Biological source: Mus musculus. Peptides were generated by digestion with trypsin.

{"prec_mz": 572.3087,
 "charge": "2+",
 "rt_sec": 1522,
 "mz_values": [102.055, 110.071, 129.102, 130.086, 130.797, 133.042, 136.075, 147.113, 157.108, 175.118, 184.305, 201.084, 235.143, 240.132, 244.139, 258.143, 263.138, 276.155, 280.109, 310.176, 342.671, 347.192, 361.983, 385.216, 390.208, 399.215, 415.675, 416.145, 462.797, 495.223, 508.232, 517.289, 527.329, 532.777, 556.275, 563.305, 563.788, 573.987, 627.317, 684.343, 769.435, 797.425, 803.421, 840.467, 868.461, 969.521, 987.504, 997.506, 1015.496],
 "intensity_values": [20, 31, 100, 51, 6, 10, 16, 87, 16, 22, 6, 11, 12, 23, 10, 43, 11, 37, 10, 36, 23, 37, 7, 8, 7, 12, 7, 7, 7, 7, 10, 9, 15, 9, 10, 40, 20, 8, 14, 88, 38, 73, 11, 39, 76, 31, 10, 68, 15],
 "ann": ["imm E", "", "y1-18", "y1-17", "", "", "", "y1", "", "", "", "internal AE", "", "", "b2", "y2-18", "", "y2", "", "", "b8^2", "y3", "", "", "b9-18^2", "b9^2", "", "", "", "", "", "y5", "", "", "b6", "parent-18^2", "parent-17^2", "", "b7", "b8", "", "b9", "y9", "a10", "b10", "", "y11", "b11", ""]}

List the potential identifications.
{"RSPGTGAGLAEK": "99%"}

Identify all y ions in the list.
y1, y2, y3, y5, y9 and y11.

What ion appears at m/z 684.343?
Ion: b8. m/z: 684.343. Corresponds to the first 8 residues (RSPGTGAG), charge 1+.